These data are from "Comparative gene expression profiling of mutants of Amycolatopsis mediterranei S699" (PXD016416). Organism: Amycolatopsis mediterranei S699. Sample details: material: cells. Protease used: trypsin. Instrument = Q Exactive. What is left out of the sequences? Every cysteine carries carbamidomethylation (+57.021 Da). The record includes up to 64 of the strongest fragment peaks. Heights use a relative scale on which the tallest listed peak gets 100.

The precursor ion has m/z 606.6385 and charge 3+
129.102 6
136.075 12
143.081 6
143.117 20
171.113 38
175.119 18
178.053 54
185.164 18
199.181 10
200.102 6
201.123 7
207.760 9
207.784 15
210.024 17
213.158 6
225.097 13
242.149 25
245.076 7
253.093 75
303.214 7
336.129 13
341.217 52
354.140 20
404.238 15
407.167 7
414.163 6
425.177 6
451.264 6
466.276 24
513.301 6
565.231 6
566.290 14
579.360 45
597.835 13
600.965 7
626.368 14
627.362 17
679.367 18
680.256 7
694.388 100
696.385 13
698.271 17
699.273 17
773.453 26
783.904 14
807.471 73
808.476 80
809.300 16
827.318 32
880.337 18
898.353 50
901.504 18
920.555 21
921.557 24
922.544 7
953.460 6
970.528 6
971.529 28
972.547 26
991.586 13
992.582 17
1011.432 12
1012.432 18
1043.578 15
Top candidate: DHTAGTDEALLDIYRK
Posterior probability: 99%
Modifications: none | Error: -1.0 ppm | Intensity explained: 49% | Bond coverage: 11 of 15 | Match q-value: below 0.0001 | Neutral mass: 1816.894 Da | Order not shown by the fragments: D1-H2, G5-D7, R15-K16
Fragment ions: 129.102: y1-H2O; 136.075: immonium Y; 225.097: a2; 245.076: DE internal; 253.093: b2; 303.214: y2; 336.129: b3-H2O; 354.140: b3; 404.238: y6 2+; 407.167: b4-H2O; 414.163: b8 2+; 425.177: b4; 466.276: y3; 565.231: b6-H2O; 579.360: y4; 600.965: precursor-NH3 3+; 680.256: b7-H2O; 694.388: y5; 698.271: b7; 807.471: y6; 809.300: b8-H2O; 827.318: b8; 880.337: b9-H2O; 898.353: b9; 920.555: y7; 921.557: y7 13C; 991.586: y8; 1011.432: b10
Probable second peptide in the scan: VAAAQFLTAPPK, 2+, precursor 607.35. Ions: 171.113: b2; 242.149: b3; 341.217: y3; 513.301: y5; 773.453: y7; 970.528: b10; 972.547: y9